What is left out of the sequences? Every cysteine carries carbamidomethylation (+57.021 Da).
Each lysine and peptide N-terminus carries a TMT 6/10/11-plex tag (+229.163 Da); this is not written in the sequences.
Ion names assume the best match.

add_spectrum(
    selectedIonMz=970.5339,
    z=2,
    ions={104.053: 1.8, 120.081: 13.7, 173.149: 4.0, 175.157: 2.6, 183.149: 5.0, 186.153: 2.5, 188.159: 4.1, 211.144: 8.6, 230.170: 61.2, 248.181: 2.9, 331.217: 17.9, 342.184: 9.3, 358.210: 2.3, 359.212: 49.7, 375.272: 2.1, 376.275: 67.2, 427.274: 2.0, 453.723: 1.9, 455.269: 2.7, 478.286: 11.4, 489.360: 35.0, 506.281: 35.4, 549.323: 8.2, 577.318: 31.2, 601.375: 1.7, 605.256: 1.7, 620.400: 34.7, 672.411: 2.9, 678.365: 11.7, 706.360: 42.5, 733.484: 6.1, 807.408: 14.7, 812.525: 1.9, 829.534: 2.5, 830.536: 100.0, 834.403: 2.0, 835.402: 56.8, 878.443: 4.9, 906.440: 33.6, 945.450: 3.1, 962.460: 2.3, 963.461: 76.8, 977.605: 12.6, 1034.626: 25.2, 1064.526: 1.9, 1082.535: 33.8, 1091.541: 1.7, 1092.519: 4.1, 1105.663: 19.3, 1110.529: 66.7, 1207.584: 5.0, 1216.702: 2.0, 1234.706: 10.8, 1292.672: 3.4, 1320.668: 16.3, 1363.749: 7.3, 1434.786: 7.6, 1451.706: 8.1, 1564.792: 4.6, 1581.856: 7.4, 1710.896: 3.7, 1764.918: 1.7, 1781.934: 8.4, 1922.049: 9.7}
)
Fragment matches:
* 376.28 = y1
* 489.36 = y2
* 620.40 = y3
* 733.48 = y4
* 830.54 = y5
* 977.61 = y6
* 1034.63 = y7
* 1105.66 = y8
* 1234.71 = y9
* 1363.75 = y10
* 1434.79 = y11
* 1581.86 = y12
* 359.21 = b1
* 506.28 = b2
* 577.32 = b3
* 706.36 = b4
* 835.40 = b5
* 906.44 = b6
* 963.46 = b7
* 1110.53 = b8
* 1207.58 = b9
* 1320.67 = b10
* 1451.71 = b11
* 1564.79 = b12
* 1216.70 = y9-H2O
* 945.45 = b7-H2O
* 1092.52 = b8-H2O
* 331.22 = a1
* 478.29 = a2
* 549.32 = a3
* 678.37 = a4
* 807.41 = a5
* 878.44 = a6
* 1082.54 = a8
* 1292.67 = a10
* 183.15 = internal-PL-CO
* 211.14 = internal-PL
* 342.18 = internal-PLM
* 358.21 = internal-FPL
* 455.27 = internal-PLMI
* 104.05 = imm. M
* 120.08 = imm. F
* 230.17 = whole tag
Candidate: EFAEEAGFPLMIK
Confidence in the match: secure
Next best: -
Mods: only the fixed ones
Chemical formula: C85[13C]8H144N16[15N]2O24S
Matched intensity: 94%
Backbone bonds with an ion: 12 of 12
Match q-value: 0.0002
From protein: Pyruvate carboxylase (pycA, A0A0H3JRU9)
Location: 149-161
Protein's organism: Staphylococcus aureus

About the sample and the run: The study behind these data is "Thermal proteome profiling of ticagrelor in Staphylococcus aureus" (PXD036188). Sample: Staphylococcus aureus. Conditions of this sample: tmt mix: ticagrelor doses and temperatures (2D thermal proteome profiling). Cleaved with trypsin. The peptides were measured on Q Exactive.